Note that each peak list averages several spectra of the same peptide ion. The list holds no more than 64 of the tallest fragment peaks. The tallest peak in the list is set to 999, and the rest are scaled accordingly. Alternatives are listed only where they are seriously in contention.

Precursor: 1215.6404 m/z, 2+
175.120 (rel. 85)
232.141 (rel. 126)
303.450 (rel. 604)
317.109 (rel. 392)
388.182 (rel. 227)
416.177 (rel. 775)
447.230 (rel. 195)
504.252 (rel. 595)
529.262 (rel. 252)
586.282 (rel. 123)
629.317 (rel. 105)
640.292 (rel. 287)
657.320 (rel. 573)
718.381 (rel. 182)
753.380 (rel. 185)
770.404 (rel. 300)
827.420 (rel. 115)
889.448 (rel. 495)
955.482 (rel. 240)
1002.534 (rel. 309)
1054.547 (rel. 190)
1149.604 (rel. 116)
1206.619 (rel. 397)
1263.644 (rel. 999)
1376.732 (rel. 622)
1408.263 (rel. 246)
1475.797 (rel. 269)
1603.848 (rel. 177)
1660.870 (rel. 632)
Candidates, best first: {"DSNVIGAIGGAVLGGFLGNTIGGGTGR": "99%"}
PTMs: none; Elemental formula: C104H172N32O35; Calculated mass: 2429.2663 Da; Cleavages seen: 19 of 26
Peak labels: {"1263.64": "y14+", "416.18": "b4+", "1660.87": "y19+", "1376.73": "y15+", "504.25": "y6+", "657.32": "b7+", "889.45": "y10+", "1206.62": "y13+", "317.11": "b3+", "1002.53": "y11+", "770.40": "b8+", "640.29": "b7-NH3+", "1475.80": "y16+", "529.26": "b5+", "955.48": "b11+", "388.18": "a4+", "447.23": "y5+", "1054.55": "b12+", "753.38": "b8-NH3+", "718.38": "y8+", "1603.85": "y18+", "232.14": "y2+", "586.28": "b6+", "1149.60": "y12+", "827.42": "b9+", "629.32": "a7+", "175.12": "y1+"}

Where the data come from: Species: Escherichia coli. Fragmented by HCD.